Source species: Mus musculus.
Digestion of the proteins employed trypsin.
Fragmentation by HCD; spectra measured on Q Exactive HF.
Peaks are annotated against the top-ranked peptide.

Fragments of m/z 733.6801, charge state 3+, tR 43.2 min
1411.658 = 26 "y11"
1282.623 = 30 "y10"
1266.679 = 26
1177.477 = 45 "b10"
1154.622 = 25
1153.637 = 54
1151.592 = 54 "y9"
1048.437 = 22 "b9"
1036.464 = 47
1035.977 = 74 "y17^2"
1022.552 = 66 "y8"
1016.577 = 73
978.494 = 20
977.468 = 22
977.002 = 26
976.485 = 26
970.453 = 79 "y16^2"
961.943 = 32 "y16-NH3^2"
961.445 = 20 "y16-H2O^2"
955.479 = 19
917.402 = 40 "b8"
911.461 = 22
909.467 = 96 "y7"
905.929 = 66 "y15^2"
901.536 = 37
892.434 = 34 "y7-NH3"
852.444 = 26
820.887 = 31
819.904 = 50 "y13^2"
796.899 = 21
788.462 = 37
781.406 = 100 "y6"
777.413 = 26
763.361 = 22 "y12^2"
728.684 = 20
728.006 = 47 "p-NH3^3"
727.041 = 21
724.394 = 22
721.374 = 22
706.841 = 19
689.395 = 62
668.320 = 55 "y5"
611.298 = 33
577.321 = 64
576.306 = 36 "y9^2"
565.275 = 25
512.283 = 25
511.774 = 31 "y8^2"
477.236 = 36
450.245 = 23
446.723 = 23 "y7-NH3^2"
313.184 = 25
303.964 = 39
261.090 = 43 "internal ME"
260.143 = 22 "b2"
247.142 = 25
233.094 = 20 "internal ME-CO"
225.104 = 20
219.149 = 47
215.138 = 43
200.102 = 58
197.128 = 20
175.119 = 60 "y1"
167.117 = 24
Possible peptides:
- KMEGDLNEMEIQLNH(cam)ANR	moderate
Precursor neutral mass: 2198.018 Da